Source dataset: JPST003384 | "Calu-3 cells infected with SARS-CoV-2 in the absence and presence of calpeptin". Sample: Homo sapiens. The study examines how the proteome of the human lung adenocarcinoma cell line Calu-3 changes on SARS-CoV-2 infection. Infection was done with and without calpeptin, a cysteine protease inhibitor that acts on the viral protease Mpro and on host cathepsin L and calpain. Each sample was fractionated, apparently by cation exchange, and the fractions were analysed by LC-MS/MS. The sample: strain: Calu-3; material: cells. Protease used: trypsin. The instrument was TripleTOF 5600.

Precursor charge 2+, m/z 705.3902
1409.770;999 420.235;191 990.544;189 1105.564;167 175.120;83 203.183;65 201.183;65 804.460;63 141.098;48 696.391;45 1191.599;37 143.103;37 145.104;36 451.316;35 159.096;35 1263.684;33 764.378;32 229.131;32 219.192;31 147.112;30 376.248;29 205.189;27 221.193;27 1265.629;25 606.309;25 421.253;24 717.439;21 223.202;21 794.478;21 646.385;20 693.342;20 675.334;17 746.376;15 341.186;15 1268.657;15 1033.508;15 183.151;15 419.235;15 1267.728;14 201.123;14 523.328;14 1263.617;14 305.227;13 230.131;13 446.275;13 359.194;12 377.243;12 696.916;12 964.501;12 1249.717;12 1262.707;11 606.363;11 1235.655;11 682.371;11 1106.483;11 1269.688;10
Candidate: [iTRAQ8plex]-DWSALSSLAR 99%
PTMs: an iTRAQ 8-plex tag on the N-terminus
Protein: Ladinin-1 (LAD1, O00515)
Residues: 7-16
Organism: Homo sapiens
Order not fixed by the main ion series: L5-S6, S7-A9
Fragment ions: 175.120 = y1; 229.131 = y2-17; 359.194 = internal SALS; 420.235 = b1; 446.275 = y4; 606.309 = b2; 646.385 = y6; 675.334 = b3-18; 693.342 = b3; 696.391 = prec-18^2; 717.439 = y7; 746.376 = b4-18; 764.378 = b4; 804.460 = y8; 964.501 = b6; 990.544 = y9; 1033.508 = b7-18; 1235.655 = b9; 1409.770 = prec